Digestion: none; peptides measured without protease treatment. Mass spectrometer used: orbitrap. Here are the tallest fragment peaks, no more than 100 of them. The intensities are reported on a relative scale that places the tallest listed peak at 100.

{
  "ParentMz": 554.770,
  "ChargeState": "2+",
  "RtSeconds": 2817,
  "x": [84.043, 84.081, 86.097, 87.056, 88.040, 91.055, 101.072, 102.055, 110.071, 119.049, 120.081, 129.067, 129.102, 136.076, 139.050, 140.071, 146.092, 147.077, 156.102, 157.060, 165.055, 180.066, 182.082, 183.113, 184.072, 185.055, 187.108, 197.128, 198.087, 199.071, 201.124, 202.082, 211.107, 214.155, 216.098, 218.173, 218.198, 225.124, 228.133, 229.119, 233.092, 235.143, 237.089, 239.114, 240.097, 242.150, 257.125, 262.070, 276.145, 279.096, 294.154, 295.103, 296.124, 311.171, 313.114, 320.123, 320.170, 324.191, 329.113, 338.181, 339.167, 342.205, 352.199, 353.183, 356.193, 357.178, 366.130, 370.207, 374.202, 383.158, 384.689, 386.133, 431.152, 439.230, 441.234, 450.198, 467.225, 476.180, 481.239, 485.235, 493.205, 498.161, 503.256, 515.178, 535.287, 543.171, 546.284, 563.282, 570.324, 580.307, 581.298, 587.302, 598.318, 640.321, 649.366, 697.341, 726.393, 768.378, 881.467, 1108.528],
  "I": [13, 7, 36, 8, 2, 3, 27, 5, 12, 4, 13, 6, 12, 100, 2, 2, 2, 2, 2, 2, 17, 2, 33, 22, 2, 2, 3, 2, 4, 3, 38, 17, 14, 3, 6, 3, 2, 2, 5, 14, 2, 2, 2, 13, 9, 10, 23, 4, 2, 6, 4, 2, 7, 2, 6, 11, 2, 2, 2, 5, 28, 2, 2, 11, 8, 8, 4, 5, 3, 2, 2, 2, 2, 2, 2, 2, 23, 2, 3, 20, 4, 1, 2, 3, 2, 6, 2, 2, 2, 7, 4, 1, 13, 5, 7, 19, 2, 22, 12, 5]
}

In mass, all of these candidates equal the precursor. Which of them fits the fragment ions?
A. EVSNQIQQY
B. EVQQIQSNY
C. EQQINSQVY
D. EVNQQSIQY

B, i.e. EVQQIQSNY.

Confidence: 99%
Matched peaks: 182.082 y1 +Y, 296.124 y2 +N, 383.158 y3 +S, 229.119 b2 +EV, 357.178 b3 +Q, 485.235 b4 +Q, 598.318 b5 +I, 279.096 y2-NH3, 366.130 y3-NH3, 493.205 y4-H2O, 211.107 b2-H2O, 339.167 b3-H2O, 467.225 b4-H2O, 580.307 b5-H2O, 581.298 b5-NH3, 102.055 a1, 201.124 a2, 570.324 a5, 1108.528 prec, 184.072 int. SN-H2O, 198.087 int. QS-H2O, 202.082 int. SN, 214.155 int. QI-CO, 216.098 int. QS, 228.133 int. VQ, 242.150 int. QI, 257.125 int. QQ, 356.193 int. VQQ, 370.207 int. QQI, 86.097 imm. L/I, 87.056 imm. N, 101.072 imm. Q, 136.076 imm. Y